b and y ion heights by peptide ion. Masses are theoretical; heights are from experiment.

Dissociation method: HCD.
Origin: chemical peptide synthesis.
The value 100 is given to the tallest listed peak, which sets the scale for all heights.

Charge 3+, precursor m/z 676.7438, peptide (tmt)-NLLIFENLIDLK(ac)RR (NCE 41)
175.119	46	y(1)
307.708	66	y(4)++
331.220	2	y(2)
344.213	31	b(1)
365.222	4	y(5)++
457.297	61	b(2)
478.306	7	y(7)++
501.326	2	y(3)
535.327	12	y(8)++
570.381	100	b(3)
614.410	14	y(4)
673.383	4	y(10)++
683.465	78	b(4)
729.437	6	y(5)
729.925	5	y(11)++
786.467	2	y(12)++
830.534	20	b(5)
843.009	2	y(13)++
927.556	2	b(13)++
959.576	11	b(6)
1073.619	11	b(7)
1186.703	2	b(8)

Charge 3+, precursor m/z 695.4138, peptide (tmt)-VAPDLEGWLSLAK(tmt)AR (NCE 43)
175.119	34	y(1)
246.156	7	y(2)
329.239	77	b(1)
337.729	2	y(4)++
394.271	2	y(5)++
400.276	70	b(2)
437.787	5	y(6)++
494.329	5	y(7)++
587.369	5	y(8)++
603.414	6	y(3)
612.355	100	b(4)
615.880	10	y(9)++
674.451	13	y(4)
680.401	4	y(10)++
725.440	26	b(5)
736.943	7	y(11)++
787.535	13	y(5)
794.456	3	y(12)++
842.983	10	y(13)++
854.482	20	b(6)
874.567	43	y(6)
878.501	5	y(14)++
911.504	41	b(7)
987.651	30	y(7)
1097.583	5	b(8)
1173.731	7	y(8)
1230.752	23	y(9)
1297.699	2	b(10)
1359.795	13	y(10)
1472.879	5	y(11)
1587.906	3	y(12)
1684.958	4	y(13)

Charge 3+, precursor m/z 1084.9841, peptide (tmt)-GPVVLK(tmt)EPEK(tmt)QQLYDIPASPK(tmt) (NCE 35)
287.192	11	b(1)
316.202	4	y(4)++
376.276	28	y(1)
473.328	100	y(2)
483.313	16	b(3)
526.865	4	b(6)++
560.361	27	y(3)
582.381	25	b(4)
591.387	5	b(7)++
631.398	6	y(4)
695.465	11	b(5)
704.434	5	b(9)++
728.450	97	y(5)
841.534	35	y(6)
883.063	7	b(10)++
947.092	14	b(11)++
956.561	9	y(7)
1011.122	23	b(12)++
1036.593	5	y(14)++
1052.723	9	b(6)
1067.664	14	b(13)++
1119.625	10	y(8)
1149.195	9	b(14)++
1181.766	28	b(7)
1206.709	74	b(15)++
1232.709	8	y(9)
1263.251	17	b(16)++
1347.296	4	b(18)++
1390.812	4	b(19)++
1407.861	7	b(9)

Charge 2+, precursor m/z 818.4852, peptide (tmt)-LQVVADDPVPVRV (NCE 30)
343.254	10	b(1)
470.309	3	y(4)
471.313	9	b(2)
570.381	8	b(3)
666.430	100	y(6)
669.450	7	b(4)
740.487	3	b(5)
759.946	2	b(12)++
781.457	10	y(7)
855.514	15	b(6)
967.521	2	y(9)
970.541	67	b(7)
1066.589	2	y(10)
1067.593	2	b(8)
1165.658	2	y(11)
1166.662	4	b(9)
1293.716	2	y(12)

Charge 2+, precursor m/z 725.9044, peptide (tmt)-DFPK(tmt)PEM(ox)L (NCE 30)
279.137	5	y(2)
345.197	91	b(1)
473.792	76	b(4)++
492.266	55	b(2)
505.233	16	y(4)
522.318	4	b(5)++
553.810	3	y(7)++
586.839	100	b(6)++
589.318	6	b(3)
660.357	32	b(7)++
862.491	4	y(5)
946.576	17	b(4)
959.543	26	y(6)
1043.629	9	b(5)
1106.612	19	y(7)

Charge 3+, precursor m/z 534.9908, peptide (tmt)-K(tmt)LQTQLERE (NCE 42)
148.060	19	y(1)
294.218	41	b(1)++
304.162	44	y(2)
350.760	34	b(2)++
414.789	57	b(3)++
433.204	5	y(3)
465.313	46	b(4)++
529.342	100	b(5)++
546.288	15	y(4)
585.884	26	b(6)++
587.428	9	b(1)
650.405	37	b(7)++
674.347	13	y(5)
700.512	4	b(2)
775.394	24	y(6)
903.453	11	y(7)
929.618	6	b(4)
1016.537	17	y(8)

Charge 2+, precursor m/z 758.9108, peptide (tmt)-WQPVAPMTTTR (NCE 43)
175.119	85	y(1)
276.167	15	y(2)
353.681	3	y(6)++
377.214	10	y(3)
416.250	100	b(1)
478.262	9	y(4)
544.308	98	b(2)
609.302	5	y(5)
641.361	8	b(3)
706.355	30	y(6)
740.429	29	b(4)
777.392	17	y(7)
811.466	34	b(5)
876.461	10	y(8)
973.514	71	y(9)
1039.560	4	b(7)
1101.572	14	y(10)
1342.703	6	b(10)

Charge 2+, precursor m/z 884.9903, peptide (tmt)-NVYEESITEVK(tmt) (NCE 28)
344.213	50	b(1)
376.276	96	y(1)
443.282	100	b(2)
475.344	66	y(2)
604.387	31	y(3)
606.345	42	b(3)
705.434	69	y(4)
735.387	51	b(4)
818.518	16	y(5)
864.430	52	b(5)
905.551	51	y(6)
951.462	23	b(6)
1034.593	36	y(7)
1064.546	43	b(7)
1163.636	39	y(8)
1165.594	31	b(8)
1294.636	32	b(9)
1326.699	65	y(9)
1393.705	43	b(10)

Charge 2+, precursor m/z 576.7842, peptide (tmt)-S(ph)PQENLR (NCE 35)
175.119	43	y(1)
288.203	9	y(2)
378.704	1	y(6)++
397.169	74	b(1)
402.246	21	y(3)
531.289	10	y(4)
622.280	9	b(3)
659.347	5	y(5)
751.323	9	b(4)
756.400	100	y(6)
865.365	8	b(5)
978.450	3	b(6)

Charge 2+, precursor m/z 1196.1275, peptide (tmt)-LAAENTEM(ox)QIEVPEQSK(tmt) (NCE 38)
343.254	38	b(1)
376.276	26	y(1)
414.291	41	b(2)
463.308	27	y(2)
485.328	26	b(3)
591.366	21	y(3)
614.371	26	b(4)
720.409	4	y(4)
728.414	16	b(5)
817.462	100	y(5)
829.462	9	b(6)
916.530	15	y(6)
958.504	17	b(7)
1045.573	10	y(7)
1105.540	2	b(8)
1158.657	5	y(8)
1233.598	3	b(9)
1286.715	2	y(9)
1346.682	2	b(10)
1475.725	3	b(11)

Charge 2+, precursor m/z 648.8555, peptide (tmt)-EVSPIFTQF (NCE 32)
166.086	3	y(1)
294.145	6	y(2)
359.213	3	b(1)
395.193	3	y(3)
458.281	8	b(2)
545.313	30	b(3)
642.366	2	b(4)
755.450	100	b(5)
902.518	40	b(6)
1003.566	12	b(7)

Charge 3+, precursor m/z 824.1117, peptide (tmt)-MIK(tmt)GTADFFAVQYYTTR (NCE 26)
175.119	15	y(1)
276.167	4	y(2)
361.211	12	b(1)
377.214	4	y(3)
416.280	9	b(3)++
444.791	4	b(4)++
474.295	7	b(2)
495.315	13	b(5)++
530.833	9	b(6)++
540.278	6	y(4)
588.347	100	b(7)++
661.881	31	b(8)++
703.341	11	y(5)
735.415	31	b(9)++
770.934	45	b(10)++
820.468	19	b(11)++
831.400	18	y(6)
831.553	2	b(3)
884.497	19	b(12)++
930.468	14	y(7)
966.029	3	b(13)++
999.020	7	y(15)++
1001.505	19	y(8)
1047.560	3	b(14)++
1055.562	7	y(16)++
1148.573	18	y(9)
1175.686	5	b(7)
1295.642	29	y(10)
1322.754	2	b(8)
1410.669	6	y(11)
1469.823	2	b(9)
1481.706	5	y(12)
1540.860	2	b(10)
1582.754	2	y(13)
1639.775	4	y(14)

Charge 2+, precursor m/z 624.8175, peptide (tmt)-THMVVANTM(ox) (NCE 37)
166.053	35	y(1)
267.101	34	y(2)
331.218	10	b(1)
349.696	50	b(4)++
381.144	3	y(3)
399.231	22	b(5)++
434.749	5	b(6)++
468.277	69	b(2)
491.771	2	b(7)++
599.317	100	b(3)
698.386	100	b(4)
797.454	53	b(5)
868.491	24	b(6)
982.534	15	b(7)

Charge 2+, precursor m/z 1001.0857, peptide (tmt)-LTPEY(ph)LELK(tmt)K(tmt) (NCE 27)
343.254	48	b(1)
376.276	31	y(1)
444.302	100	b(2)
670.397	13	b(4)
733.534	11	y(2)
779.438	35	y(8)++
813.451	20	b(9)++
829.962	41	y(9)++
846.618	15	y(3)
913.427	6	b(5)
1155.554	13	b(7)
1268.638	6	b(8)
1331.774	6	y(6)
1557.869	49	y(8)
1625.896	12	b(9)
1658.917	19	y(9)